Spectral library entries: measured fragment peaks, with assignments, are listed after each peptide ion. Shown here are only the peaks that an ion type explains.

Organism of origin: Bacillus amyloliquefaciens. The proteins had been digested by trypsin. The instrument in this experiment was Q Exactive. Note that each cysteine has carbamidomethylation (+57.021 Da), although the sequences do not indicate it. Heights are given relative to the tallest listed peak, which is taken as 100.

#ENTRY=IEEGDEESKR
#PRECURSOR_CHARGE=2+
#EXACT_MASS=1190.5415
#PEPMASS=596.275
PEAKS
949.42 [100] y8
215.14 [70] a2
820.38 [58] y7
243.13 [50] b2
1078.47 [45] y9
648.33 [29] y5
530.73 [23] y9-H2O(2+)
466.21 [22] y8-H2O(2+)
175.12 [21] y1
587.76 [16] p-NH3(2+)
475.21 [14] y8(2+)
390.24 [13] y3
519.29 [13] y4
1060.45 [11] y9-H2O
539.73 [11] y9(2+)
102.06 [10] immonium E
763.36 [6] y6
259.09 [5] internal EE
Estimated probability: 90%

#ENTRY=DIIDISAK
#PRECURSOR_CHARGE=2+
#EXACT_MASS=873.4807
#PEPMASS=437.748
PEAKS
201.12 [100] a2
646.37 [31] y6
533.29 [14] y5
129.10 [12] y1-H2O
305.18 [12] y3
229.12 [8] b2
147.11 [8] y1
130.09 [8] y1-NH3
418.27 [8] y4
Estimated probability: 99%

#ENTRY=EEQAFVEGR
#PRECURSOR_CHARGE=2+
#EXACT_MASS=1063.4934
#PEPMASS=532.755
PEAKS
175.12 [100] y1
232.14 [79] y2
460.25 [71] y4
607.32 [71] y5
369.14 [68] b3-H2O
361.18 [67] y3
120.08 [40] immonium F
241.08 [30] b2-H2O
102.06 [27] a1
806.42 [25] y7
678.36 [25] y6
231.10 [19] a2
440.18 [17] b4-H2O
Estimated probability: 99%